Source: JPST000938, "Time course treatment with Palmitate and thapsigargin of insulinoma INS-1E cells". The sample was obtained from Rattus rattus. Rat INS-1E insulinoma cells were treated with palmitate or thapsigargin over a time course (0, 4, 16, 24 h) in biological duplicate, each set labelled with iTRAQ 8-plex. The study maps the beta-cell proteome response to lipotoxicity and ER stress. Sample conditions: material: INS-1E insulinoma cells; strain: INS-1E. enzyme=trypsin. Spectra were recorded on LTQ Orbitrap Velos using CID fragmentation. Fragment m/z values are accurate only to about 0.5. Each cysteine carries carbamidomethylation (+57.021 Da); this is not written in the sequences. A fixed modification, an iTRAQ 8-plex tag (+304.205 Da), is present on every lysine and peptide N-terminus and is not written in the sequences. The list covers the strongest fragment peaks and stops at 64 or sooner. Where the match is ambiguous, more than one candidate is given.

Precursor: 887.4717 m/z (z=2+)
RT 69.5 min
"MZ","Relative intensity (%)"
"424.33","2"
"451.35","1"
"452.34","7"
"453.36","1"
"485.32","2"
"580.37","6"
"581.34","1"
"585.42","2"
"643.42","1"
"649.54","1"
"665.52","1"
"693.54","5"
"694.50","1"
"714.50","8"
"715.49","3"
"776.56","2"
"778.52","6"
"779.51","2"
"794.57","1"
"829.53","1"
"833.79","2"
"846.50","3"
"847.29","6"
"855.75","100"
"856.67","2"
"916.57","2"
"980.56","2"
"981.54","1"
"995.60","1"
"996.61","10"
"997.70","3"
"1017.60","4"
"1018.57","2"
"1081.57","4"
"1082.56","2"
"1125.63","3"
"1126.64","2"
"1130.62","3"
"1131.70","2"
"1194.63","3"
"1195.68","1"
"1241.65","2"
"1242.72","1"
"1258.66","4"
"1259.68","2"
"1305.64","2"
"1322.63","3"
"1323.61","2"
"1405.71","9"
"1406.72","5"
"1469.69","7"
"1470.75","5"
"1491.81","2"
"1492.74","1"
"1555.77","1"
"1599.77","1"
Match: FQLTSDEM(ox)TLLR (confidence 99%)
Mods: oxidation on M8
Elemental formula: C70[13C]7H128N19[15N]O25S
Mass error: +0.2 ppm
Explained intensity: 33%
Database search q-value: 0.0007
From protein: Conserved oligomeric Golgi complex subunit 6 (Cog6, Q68FP9)
Position in protein: 160-171
Fragment annotation: y6 at 778.52; y8 +SD at 980.56; y9 +T at 1081.57; y10 +L at 1194.63; y11 +Q at 1322.63; b1 +F at 452.34; b2 +Q at 580.37; b3 +L at 693.54; b4 +T at 794.57; b6 +SD at 996.61; b7 +E at 1125.63; y4-17 at 485.32; y11-17 at 1305.64; b4-18 at 776.56; b10-17 at 1469.69; a3 at 665.52; b1 M+1 at 453.36; b2 M+1 at 581.34; b3 M+1 at 694.50; y6 M+1 at 779.51; y8 M+1 at 981.54; b6 M+1 at 997.70; y9 M+1 at 1082.56; b7 M+1 at 1126.64; y10 M+1 at 1195.68; y11 M+1 at 1323.61; b10-17 M+1 at 1470.75